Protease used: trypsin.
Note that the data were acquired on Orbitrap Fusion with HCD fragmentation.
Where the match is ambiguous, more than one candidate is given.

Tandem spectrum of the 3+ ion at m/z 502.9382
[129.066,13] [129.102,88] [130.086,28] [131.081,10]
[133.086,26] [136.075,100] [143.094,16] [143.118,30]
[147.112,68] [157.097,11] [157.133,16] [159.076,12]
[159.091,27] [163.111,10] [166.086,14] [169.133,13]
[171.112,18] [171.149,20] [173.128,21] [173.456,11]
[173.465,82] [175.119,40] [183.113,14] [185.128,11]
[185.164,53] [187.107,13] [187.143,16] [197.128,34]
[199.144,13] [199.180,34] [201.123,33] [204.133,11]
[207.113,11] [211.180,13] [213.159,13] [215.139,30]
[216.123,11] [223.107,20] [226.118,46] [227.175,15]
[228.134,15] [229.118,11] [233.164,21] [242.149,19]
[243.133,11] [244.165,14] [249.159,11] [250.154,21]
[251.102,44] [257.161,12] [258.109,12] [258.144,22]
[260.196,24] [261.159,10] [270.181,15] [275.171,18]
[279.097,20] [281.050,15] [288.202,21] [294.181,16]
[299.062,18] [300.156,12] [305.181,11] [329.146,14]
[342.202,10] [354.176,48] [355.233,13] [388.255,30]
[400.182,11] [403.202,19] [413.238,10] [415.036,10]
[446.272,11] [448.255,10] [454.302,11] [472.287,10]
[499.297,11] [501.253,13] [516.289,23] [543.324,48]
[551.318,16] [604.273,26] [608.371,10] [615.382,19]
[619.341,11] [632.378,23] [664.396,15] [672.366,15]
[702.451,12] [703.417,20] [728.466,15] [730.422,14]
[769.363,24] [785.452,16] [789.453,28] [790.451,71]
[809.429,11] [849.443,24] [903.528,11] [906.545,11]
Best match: YSPQQISAMILQK
ID confidence: tentative
Other possibilities: YSPQQLSAMILQK - tentative
These differ only by I and L, which have the same mass.
Neutral mass: 1505.793 Da
Ions assigned for the leading candidate: 147.112 (y1), 275.171 (y2), 388.255 (y3), 632.378 (y5), 703.417 (y6), 790.451 (y7), 903.528 (y8), 672.366 (y12++), 251.102 (b2), 604.273 (b5), 129.102 (y1-H2O), 130.086 (y1-NH3), 257.161 (y2-H2O), 258.144 (y2-NH3), 223.107 (a2), 354.176 (int. PQQ), 355.233 (int. ILQ), 403.202 (int. ISAM), 136.075 (Y immonium)